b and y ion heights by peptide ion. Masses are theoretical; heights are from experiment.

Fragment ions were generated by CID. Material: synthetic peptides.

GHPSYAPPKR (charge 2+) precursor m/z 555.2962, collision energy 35
[935.47, 5] b9
[915.50, 100] y8
[818.45, 3] y7
[807.38, 1] b8
[731.42, 6] y6
[710.33, 1] b7
[613.27, 12] b6
[568.36, 6] y5
[542.24, 4] b5
[526.79, 2] y9++
[497.32, 17] y4
[468.24, 1] b9++
[458.26, 75] y8++
[404.19, 1] b8++
[400.27, 2] y3
[379.17, 1] b4
[366.21, 1] y6++
[307.14, 1] b6++
[303.21, 1] y2
[292.14, 1] b3
[195.09, 30] b2
[175.12, 3] y1

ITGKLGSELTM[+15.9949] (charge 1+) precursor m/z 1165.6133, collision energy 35
[1052.53, 5] y10
[1000.57, 100] b10
[951.48, 34] y9
[899.52, 83] b9
[894.46, 8] y8
[786.44, 59] b8
[766.37, 18] y7
[657.39, 12] b7
[653.28, 4] y6
[596.26, 2] y5
[570.36, 10] b6
[513.34, 13] b5
[509.23, 1] y4
[400.26, 2] b4
[380.18, 1] y3

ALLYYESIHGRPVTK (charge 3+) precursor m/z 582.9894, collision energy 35
[1090.56, 1] b9
[994.58, 1] y9
[953.50, 1] b8
[840.41, 1] b7
[838.46, 1] y14++
[800.93, 1] b14++
[794.46, 1] y7
[781.92, 100] y13++
[753.38, 1] b6
[725.38, 62] y12++
[700.87, 1] b12++
[657.40, 1] y6
[652.34, 1] b11++
[643.85, 27] y11++
[624.34, 1] b5
[600.38, 1] y5
[574.29, 2] b10++
[562.31, 7] y10++
[497.79, 2] y9++
[461.28, 2] b4
[454.28, 1] y8++
[444.28, 1] y4
[397.74, 1] y7++
[329.21, 1] y6++
[300.70, 1] y5++
[298.21, 4] b3
[248.16, 1] y2
[185.13, 4] b2

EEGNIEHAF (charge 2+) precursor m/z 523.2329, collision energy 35
[916.42, 2] y8
[880.38, 9] b8
[809.34, 4] b7
[787.37, 15] y7
[730.35, 2] y6
[672.28, 2] b6
[616.31, 53] y5
[543.24, 4] b5
[503.22, 100] y4
[440.69, 31] b8++
[430.16, 5] b4
[405.17, 5] b7++
[394.19, 15] y7++
[374.18, 49] y3
[316.11, 1] b3
[259.09, 6] b2
[252.12, 1] y4++
[237.12, 12] y2
[166.09, 15] y1

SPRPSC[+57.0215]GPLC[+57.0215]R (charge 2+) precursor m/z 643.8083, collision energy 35
[1112.50, 12] b10
[1102.52, 1] y9
[952.47, 22] b9
[946.42, 100] y8
[849.37, 5] y7
[839.38, 2] b8
[762.34, 5] y6
[742.33, 10] b7
[685.31, 5] b6
[602.31, 12] y5
[600.29, 12] y10++
[556.75, 5] b10++
[551.77, 45] y9++
[545.29, 8] y4
[525.28, 4] b5
[476.74, 4] b9++
[473.72, 5] y8++
[448.23, 1] y3
[438.25, 1] b4
[425.19, 1] y7++
[420.20, 4] b8++
[381.67, 1] y6++
[371.67, 2] b7++
[343.16, 1] b6++
[341.19, 16] b3
[335.15, 3] y2
[263.14, 1] b5++
[185.09, 1] b2